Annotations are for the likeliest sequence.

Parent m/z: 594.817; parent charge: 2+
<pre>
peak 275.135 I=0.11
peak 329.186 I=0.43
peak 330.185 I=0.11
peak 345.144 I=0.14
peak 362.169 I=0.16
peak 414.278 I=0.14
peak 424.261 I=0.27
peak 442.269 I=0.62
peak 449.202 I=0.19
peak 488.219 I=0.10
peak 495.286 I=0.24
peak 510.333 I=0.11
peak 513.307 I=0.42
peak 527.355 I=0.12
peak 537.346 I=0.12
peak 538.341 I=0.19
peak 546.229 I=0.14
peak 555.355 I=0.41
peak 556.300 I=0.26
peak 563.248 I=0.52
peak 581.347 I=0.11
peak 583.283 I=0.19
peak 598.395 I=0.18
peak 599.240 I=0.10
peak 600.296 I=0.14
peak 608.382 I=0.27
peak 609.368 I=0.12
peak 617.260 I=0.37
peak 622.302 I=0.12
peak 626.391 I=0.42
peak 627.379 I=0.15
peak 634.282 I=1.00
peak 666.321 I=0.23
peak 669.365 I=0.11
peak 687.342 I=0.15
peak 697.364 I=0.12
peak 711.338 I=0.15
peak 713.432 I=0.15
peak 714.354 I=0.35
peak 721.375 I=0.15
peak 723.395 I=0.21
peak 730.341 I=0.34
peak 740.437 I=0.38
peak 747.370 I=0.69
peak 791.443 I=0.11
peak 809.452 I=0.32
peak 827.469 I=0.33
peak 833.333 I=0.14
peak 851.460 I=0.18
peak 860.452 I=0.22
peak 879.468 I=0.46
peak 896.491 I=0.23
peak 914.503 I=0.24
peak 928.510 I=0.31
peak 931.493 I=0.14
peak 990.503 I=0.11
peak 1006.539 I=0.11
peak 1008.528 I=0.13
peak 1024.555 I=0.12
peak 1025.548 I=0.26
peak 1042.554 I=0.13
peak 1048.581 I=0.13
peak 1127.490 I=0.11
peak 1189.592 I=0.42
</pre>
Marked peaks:
  275.135 y2 +QQ
  362.169 y3 +S
  449.202 y4 +S
  563.248 y5 +N
  634.282 y6 +A
  747.370 y7 +L
  860.452 y8 +L
  329.186 b3 +INT
  442.269 b4 +L
  555.355 b5 +L
  626.391 b6 +A
  740.437 b7 +N
  827.469 b8 +S
  914.503 b9 +S
  1042.554 b10 +Q
  345.144 y3-NH3
  617.260 y6-NH3
  730.341 y7-NH3
  424.261 b4-H2O
  537.346 b5-H2O
  608.382 b6-H2O
  609.368 b6-NH3
  809.452 b8-H2O
  896.491 b9-H2O
  1024.555 b10-H2O
  1025.548 b10-NH3
  527.355 a5
  598.395 a6
Candidates:
- INTLLANSSQQ: secure, 99%
Modified residues: none
Explained intensity: 57%
Bond coverage: 8 of 10
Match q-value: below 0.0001
Source protein: ATP synthase F1, delta subunit (AM587_10004039, W2HKT2)
Location: 221-231
Organism: Phytophthora nicotianae
Order not shown by the fragments: I1-T3

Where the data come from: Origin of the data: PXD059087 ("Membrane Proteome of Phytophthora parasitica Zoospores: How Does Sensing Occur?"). The sample originates from Phytophthora nicotianae. Sample conditions: material: zoospore flagella membrane fraction; time: zoospore stage; medium: V8 liquid medium, then 2% water agar for 7 days, zoospores released in water; extract: membrane-enriched (Mem-PER), SDS-PAGE gel band in-gel tryptic digest. The proteins were cleaved with trypsin. These spectra were measured on timsTOF Pro.